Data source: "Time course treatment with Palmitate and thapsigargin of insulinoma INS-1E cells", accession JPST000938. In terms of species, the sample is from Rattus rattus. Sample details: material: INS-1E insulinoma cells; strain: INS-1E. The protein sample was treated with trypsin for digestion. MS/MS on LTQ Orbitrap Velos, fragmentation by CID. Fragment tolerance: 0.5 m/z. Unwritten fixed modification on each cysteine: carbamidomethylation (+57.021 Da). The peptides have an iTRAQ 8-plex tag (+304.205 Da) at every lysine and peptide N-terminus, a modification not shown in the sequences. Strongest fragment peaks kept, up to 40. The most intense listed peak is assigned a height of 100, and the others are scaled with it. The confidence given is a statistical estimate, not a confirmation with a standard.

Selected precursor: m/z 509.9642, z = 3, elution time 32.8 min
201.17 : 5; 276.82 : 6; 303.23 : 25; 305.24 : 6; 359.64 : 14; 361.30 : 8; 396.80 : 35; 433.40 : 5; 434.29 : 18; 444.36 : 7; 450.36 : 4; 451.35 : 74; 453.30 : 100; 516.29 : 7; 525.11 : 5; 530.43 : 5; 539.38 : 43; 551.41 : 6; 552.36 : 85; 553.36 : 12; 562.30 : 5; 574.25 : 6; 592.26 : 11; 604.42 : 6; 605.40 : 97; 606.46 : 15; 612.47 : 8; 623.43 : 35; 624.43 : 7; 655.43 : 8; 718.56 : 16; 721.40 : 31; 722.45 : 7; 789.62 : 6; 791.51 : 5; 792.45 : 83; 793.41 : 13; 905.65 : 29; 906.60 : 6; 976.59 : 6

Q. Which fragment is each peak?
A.
b6++ 453.30
y3-H2O 605.40
y2 552.36
b5 792.45
y1 451.35
b8++ 539.38
b5++ 396.80
y3 623.43
b4 721.40
b6 905.65
b1 434.29
y4-H2O 718.56
y3-H2O M+1 606.46
b5 M+1 793.41
y2 M+1 553.36
b3 592.26
b4++ 361.30
y3 M+1 624.43
b4 M+1 722.45
b6-H2O++ 444.36
b3-H2O 574.25
b7 976.59
y2++ 276.82
b6 M+1 906.60
y5-H2O 789.62
y1-H2O 433.40
b8-H2O++ 530.43

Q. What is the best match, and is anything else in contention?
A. ESAEALATK
How sure: high
Alternative assignments: none

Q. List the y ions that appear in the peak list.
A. y1, y2 and y3.